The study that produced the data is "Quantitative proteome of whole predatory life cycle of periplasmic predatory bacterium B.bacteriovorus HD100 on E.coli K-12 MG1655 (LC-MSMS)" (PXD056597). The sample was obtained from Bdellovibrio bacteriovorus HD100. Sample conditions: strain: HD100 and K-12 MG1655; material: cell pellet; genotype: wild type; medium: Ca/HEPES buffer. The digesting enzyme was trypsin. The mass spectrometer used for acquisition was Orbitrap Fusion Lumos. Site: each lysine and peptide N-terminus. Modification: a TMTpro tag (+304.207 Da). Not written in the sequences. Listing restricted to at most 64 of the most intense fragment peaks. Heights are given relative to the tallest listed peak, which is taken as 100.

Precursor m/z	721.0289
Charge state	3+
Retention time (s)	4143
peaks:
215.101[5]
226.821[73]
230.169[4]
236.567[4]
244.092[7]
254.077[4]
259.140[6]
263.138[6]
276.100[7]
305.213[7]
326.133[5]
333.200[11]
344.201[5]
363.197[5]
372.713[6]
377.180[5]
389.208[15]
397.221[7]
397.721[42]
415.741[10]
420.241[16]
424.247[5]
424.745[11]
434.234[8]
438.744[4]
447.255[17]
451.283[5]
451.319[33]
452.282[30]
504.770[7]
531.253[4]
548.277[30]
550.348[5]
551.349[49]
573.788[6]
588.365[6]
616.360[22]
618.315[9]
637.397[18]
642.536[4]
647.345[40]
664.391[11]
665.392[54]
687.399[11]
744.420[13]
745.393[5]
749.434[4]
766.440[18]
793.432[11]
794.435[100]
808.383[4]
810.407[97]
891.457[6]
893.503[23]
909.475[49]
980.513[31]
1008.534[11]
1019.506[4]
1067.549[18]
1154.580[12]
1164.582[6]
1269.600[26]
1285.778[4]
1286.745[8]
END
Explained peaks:
- y1 +K, 451.319
- y2 +W, 637.397
- y3 +E, 766.440
- b1 +D, 420.241
- b3 +PV, 616.360
- b4 +A, 687.399
- b5 +G, 744.420
- b6 +M[Oxidation], 891.457
- b7 +Q, 1019.506
- a3, 588.365
- tag ion, 305.213
Top candidate: DPVAGM[Oxidation]QMNMEWK [65%]; else DPVAGMQMNM[Oxidation]EWK [15%]; else DPVAGMQM[Oxidation]NMEWK [10%]
Source protein: Uncharacterized protein (Bd1103, Q6MNX4)
Position in protein: 208-220
Probable co-eluting peptide: FVNEVDSSAVYVNASTR, 3+, precursor 721.37. Ions: y3 363.197, y4 434.234, y5 548.277, b2 551.349, y6 647.345, b3 665.392, b4 794.435, y7 810.407, b5 893.503, y8 909.475, y9 980.513, b6 1008.534, y10 1067.549, y11 1154.580, y12 1269.600